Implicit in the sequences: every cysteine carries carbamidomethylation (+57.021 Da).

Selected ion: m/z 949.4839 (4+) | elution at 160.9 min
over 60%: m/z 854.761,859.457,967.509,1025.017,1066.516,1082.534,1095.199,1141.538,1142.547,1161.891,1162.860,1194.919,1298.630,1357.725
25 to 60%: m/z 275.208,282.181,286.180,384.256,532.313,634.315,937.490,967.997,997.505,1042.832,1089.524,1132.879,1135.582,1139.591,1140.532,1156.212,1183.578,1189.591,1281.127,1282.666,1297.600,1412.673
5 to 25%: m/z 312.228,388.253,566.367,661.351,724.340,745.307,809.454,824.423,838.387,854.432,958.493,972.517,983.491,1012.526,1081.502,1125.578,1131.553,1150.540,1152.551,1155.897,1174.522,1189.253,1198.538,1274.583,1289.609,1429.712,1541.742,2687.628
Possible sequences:
1. VLVSLSAGGRDEGNYLDDALVRQDAQDLYEAGEKK: 90%
Mods: none
Elemental formula: C162H260N46O59
Monoisotopic mass: 3793.8759 Da
Precursor mass error: +8.1 ppm
Explained intensity: 33%
From protein: Annexin A4 (ANXA4, P09525)
Protein's organism: Homo sapiens
What each peak is:
| m/z | ion |
|---|---|
| 275.208 | y2 |
| 312.228 | b3 |
| 532.313 | y5 |
| 661.351 | y6 |
| 824.423 | y7 |
| 937.490 | y8 |
| 958.493 | y17-18^2 |
| 967.509 | y17^2 |
| 1025.017 | y18^2 |
| 1082.534 | y19^2 |
| 1095.199 | y30^3 |
| 1132.879 | y31^3 |
| 1161.891 | y32^3 |
| 1194.919 | y33^3 |
| 1297.600 | y23-17^2 |
| 1429.712 | b27^2 |

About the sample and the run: Sample origin: Homo sapiens. Sample conditions: material: colon mucosa biopsy; clinical group: rheumatoid arthritis, gastrointestinal healthy; method: label-free LC-MS/MS, Q Exactive Plus, positive DDA. Digestion protease: trypsin. Fragmentation was done with HCD.